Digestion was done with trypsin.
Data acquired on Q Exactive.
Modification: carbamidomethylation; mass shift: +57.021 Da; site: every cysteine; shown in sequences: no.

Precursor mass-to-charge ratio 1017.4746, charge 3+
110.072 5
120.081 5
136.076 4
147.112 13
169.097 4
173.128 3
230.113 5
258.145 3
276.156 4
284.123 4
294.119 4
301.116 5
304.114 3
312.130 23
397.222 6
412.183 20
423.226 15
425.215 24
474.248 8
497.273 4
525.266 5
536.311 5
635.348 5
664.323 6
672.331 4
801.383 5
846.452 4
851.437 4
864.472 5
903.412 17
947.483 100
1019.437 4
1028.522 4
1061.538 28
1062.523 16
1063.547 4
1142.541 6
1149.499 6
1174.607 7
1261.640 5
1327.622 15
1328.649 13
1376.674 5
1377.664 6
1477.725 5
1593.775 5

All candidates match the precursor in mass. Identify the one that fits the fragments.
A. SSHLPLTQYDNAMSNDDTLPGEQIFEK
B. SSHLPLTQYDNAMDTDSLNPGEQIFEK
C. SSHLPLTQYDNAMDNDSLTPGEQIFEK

B. Totals of matched b and y ions: 13 for A, 18 for B and 14 for C.

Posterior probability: 99%
Peak identities:
* 147.112 = y1
* 276.156 = y2
* 423.226 = y3
* 536.311 = y4
* 947.483 = y8
* 474.248 = y8++
* 1061.538 = y9
* 1174.607 = y10
* 1261.640 = y11
* 1376.674 = y12
* 1477.725 = y13
* 312.130 = b3
* 425.215 = b4
* 635.348 = b6
* 864.472 = b8
* 1142.541 = b10
* 1327.622 = b12
* 664.323 = b12++
* 258.145 = y2-H2O
* 1149.499 = y20-NH3++
* 294.119 = b3-H2O
* 846.452 = b8-H2O
* 397.222 = a4
* 230.113 = int. TQ
* 284.123 = int. PGE
* 301.116 = int. DNA
* 304.114 = int. TDS
* 412.183 = int. PGEQ
* 525.266 = int. PGEQI
* 110.072 = H immonium
* 120.081 = F immonium
* 136.076 = Y immonium